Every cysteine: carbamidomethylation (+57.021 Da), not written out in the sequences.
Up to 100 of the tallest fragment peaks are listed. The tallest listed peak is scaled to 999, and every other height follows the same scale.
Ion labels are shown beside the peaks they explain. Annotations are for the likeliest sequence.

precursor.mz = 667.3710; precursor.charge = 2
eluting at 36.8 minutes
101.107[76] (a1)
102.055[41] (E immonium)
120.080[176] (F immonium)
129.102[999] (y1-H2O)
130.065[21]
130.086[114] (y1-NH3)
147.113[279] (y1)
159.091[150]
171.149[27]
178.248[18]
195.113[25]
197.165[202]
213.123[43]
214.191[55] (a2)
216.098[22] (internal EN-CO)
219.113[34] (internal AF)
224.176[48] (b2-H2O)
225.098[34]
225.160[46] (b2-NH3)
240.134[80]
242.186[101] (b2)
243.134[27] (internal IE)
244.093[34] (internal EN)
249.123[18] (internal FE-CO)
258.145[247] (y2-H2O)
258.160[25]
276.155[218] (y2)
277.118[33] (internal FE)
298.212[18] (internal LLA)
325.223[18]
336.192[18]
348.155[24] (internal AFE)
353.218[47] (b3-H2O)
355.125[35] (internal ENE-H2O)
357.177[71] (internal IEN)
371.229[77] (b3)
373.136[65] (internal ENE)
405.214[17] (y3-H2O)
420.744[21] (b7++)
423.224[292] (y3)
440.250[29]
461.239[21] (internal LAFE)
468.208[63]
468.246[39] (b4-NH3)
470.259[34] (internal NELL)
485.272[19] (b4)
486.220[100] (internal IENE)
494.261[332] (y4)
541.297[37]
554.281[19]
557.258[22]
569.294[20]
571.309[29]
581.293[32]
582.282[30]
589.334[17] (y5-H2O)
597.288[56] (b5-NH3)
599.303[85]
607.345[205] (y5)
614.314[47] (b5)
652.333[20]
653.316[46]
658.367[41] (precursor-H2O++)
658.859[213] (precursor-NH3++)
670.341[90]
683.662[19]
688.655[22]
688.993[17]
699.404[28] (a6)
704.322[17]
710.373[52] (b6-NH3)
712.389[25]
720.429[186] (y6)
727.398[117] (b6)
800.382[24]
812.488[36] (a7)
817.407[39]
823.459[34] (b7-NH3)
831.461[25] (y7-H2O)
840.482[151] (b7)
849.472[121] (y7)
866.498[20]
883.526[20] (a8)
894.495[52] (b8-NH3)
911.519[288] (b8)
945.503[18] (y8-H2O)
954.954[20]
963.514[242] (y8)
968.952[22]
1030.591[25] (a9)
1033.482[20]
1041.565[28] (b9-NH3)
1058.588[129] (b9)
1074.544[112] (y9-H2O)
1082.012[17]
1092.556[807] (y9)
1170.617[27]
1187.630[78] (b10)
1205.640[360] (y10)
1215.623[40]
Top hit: KIENELLAFEK
Assignment confidence: 99%
Formula: C61H100N14O19
Precursor error: -1.1 ppm
Matched intensity: 83%
Bonds covered: 10 of 10
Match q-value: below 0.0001
Residues whose order the peaks leave open: none

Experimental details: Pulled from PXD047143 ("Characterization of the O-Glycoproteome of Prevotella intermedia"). organism=Prevotella intermedia ATCC 25611 = DSM 20706. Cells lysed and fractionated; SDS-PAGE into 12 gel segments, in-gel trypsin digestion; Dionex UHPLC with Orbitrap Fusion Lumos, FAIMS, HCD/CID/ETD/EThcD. Experimental condition: strain: ATCC 25611. The digest was prepared with trypsin. Analysis was carried out on Orbitrap Fusion Lumos.